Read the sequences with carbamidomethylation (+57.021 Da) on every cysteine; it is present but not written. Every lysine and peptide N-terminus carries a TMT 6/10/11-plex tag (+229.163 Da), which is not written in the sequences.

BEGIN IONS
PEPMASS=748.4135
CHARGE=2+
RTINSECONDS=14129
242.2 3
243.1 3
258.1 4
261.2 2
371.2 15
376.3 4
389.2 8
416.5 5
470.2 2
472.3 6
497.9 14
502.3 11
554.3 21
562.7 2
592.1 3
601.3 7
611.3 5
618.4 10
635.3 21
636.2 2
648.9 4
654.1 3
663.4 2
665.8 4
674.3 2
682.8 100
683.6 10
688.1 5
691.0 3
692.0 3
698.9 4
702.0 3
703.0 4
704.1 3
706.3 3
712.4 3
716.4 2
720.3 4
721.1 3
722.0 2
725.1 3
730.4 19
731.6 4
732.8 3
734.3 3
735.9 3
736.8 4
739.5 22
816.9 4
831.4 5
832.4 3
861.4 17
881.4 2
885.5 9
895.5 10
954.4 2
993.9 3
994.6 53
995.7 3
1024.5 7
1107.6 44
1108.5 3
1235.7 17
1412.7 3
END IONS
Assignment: EIYPYVIQEL
Probability correct: 99%
PTMs: only the fixed ones
Molecular formula: C69[13C]4H111N12[15N]O20
Matched intensity: 45%
Cleavages seen: 6 of 9
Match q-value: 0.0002
Residues whose order the peaks leave open: E1-I2, P4-Y5, E9-L10
Explained peaks: b6 994.6; b7 1107.6; parent-H2O++ 739.5; b3 635.3; b8 1235.7; y7 861.4; y3-H2O 371.2; y4 502.3; b5 895.5; y3 389.2; y8 1024.5; y5 601.3; b2 472.3; y2-H2O 243.1; b7 isotope 1108.5; b6 isotope 995.7; b3 isotope 636.2; y2 261.2

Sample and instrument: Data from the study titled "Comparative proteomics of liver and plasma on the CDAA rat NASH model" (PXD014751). Sample source (organism): Rattus norvegicus. Sample details: strain: Han Wistar (RjHan:WI); time: 12 weeks on diet; diet: CDAA and CSAA animals mixed in one TMT plex. Peptides were generated by digestion with trypsin. Instrument = Orbitrap Fusion Lumos; fragmentation = CID. MS2 resolution: low (0.5 m/z tolerance).